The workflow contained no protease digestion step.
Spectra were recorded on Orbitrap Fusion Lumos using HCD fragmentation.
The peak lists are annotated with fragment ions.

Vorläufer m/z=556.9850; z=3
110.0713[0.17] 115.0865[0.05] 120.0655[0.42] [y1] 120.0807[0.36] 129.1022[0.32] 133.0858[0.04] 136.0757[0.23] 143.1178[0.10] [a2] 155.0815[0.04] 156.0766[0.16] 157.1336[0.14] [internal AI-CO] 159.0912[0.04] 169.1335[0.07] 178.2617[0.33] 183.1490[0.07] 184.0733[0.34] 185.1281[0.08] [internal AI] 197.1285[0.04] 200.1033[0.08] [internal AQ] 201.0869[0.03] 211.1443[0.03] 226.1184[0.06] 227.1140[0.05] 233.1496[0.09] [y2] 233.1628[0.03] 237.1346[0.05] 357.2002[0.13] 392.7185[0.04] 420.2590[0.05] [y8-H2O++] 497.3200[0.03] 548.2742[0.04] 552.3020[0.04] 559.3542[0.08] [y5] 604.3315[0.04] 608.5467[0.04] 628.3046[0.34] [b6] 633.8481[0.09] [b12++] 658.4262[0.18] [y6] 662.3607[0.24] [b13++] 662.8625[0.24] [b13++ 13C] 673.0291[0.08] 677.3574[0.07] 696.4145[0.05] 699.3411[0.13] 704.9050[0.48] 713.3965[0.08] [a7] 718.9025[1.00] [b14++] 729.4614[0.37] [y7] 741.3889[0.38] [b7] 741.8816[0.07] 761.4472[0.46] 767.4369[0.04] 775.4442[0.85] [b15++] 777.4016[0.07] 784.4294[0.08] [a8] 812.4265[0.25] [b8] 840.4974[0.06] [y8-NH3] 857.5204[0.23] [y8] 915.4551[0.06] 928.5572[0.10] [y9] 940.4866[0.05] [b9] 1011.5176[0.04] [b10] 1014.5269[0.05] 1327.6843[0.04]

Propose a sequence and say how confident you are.
GIDRDAIAQAVRGLIT
How sure: 99%

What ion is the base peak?
The peak at m/z 718.9025 is b14++: the first 14 residues (GIDRDAIAQAVRGL), charge 2+.

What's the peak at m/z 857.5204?
The peak at m/z 857.5204 belongs to y8, i.e. the last 8 residues (QAVRGLIT), charge 1+.

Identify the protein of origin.
Transketolase (TKT, P29401), residues 606 to 621.

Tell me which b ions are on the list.
b6, b7, b8, b9, b10, b12, b13, b14 and b15.